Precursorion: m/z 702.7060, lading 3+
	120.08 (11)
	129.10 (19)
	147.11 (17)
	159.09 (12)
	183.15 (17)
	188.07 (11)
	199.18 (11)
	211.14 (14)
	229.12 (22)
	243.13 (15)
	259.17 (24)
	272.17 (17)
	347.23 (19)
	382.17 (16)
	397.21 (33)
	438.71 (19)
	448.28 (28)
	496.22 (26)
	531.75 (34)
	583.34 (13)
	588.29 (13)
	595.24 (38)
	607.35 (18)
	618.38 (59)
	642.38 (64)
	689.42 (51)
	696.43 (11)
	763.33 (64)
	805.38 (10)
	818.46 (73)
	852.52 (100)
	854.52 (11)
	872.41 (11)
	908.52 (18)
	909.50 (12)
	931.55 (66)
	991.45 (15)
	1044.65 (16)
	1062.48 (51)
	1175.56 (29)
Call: GHDLGDPAIDALLEAGITTVK - secure
Chemical formula: C92H152N24O32; Precursor error: -2.0 ppm; Share of listed intensity explained: 64%
Fragment annotation: 129.10 y1-H2O, 147.11 y1, 229.12 internal-DL, 243.13 internal-LE, 347.23 y3, 382.17 b8²⁺, 397.21 internal-DPAI, 438.71 b9²⁺, 448.28 y4, 496.22 b10²⁺, 531.75 b11²⁺, 588.29 b12²⁺, 595.24 b6, 618.38 y6, 689.42 y7, 763.33 b8, 818.46 y8, 931.55 y9, 991.45 b10, 1062.48 b11, 1175.56 b12

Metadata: Proteolytic enzyme: trypsin. Spectra were acquired by HCD fragmentation; the instrument was Q Exactive.